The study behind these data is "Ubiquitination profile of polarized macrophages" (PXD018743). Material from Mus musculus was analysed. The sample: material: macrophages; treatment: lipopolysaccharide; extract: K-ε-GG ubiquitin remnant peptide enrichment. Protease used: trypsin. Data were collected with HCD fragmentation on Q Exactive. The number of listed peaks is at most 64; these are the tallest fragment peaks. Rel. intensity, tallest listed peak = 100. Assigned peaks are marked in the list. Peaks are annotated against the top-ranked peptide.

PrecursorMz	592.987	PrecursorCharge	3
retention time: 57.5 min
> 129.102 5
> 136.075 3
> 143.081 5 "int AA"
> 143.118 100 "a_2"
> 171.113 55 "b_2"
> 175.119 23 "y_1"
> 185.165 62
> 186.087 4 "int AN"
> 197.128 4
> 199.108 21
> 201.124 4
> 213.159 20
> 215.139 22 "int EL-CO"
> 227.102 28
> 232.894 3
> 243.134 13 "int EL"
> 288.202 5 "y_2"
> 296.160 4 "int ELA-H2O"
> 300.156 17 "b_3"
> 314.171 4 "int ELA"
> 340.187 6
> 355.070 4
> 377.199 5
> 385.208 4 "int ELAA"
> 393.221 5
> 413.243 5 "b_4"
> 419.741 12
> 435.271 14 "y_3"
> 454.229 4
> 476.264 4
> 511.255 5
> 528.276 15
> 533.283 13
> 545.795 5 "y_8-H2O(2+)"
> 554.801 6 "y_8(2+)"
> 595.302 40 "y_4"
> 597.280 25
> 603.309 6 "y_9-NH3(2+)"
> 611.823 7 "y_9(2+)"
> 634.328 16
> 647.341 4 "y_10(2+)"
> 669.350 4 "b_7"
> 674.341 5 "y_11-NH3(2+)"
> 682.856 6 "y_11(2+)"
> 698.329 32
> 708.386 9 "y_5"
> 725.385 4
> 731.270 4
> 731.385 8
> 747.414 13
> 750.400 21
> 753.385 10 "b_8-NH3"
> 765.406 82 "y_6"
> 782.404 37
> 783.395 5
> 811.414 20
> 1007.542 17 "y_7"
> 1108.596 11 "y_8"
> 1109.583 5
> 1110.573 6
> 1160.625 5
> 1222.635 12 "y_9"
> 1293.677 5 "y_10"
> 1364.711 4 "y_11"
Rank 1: AVELAANTK[GG]GIC[Carbamidomethyl]FIR (confidence 0.99)
PTMs: a diglycine remnant of ubiquitin on K9 and carbamidomethylation on C12
Calculated mass: 1775.9352 Da
Intensity explained: 54%
Bond coverage: 13 of 14
Taxon: Mus musculus
Measured neutral mass: 1775.939 Da
Order taken from the database: A1-V2